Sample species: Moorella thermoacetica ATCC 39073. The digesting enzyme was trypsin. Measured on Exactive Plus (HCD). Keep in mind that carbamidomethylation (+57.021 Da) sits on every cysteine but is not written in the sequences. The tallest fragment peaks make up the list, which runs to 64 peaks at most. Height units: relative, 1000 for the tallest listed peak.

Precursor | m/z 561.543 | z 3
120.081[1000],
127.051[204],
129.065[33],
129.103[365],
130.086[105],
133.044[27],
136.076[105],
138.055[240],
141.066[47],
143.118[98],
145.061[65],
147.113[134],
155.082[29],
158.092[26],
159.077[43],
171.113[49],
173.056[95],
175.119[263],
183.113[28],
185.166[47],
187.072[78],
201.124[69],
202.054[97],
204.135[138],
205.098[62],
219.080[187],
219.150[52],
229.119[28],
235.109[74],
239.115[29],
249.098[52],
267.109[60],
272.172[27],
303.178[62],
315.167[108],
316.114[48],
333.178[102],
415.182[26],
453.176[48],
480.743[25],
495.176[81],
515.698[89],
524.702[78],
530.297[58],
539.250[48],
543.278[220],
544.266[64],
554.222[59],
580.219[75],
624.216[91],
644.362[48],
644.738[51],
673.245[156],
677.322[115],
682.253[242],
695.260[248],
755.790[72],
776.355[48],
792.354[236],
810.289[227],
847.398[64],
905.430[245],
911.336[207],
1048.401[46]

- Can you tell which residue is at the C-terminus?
  Arginine (R).

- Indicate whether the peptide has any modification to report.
  The answer is no.

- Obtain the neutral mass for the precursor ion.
  The expression (m/z − 1.00728) × 3 evaluates to 1681.607 Da.

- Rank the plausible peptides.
  GDFGEEHTDAECCR
ID confidence: confident
Other candidates: n/a

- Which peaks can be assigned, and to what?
  120.081: immonium F; 133.044: immonium C(cam); 145.061: a(2); 158.092: y(1)-NH3; 159.077: internal GE-CO; 173.056: b(2); 175.119: y(1); 187.072: internal GE; 205.098: internal FG; 239.115: internal HT; 249.098: internal EH-H2O; 267.109: internal EH; 316.114: internal GEE; 453.176: internal GEEH; 495.176: y(3); 515.698: y(8)-H2O 2+; 524.702: y(8) 2+; 580.219: y(9)-H2O 2+; 624.216: y(4); 644.738: y(10)-H2O 2+; 673.245: y(11)-H2O 2+; 682.253: y(11) 2+; 695.260: y(5); 755.790: y(12) 2+; 810.289: y(6); 911.336: y(7); 1048.401: y(8)

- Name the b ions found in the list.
  b2.

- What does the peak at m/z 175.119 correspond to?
  Ion: y(1). m/z: 175.119. Corresponds to the last residue (R), charge 1+.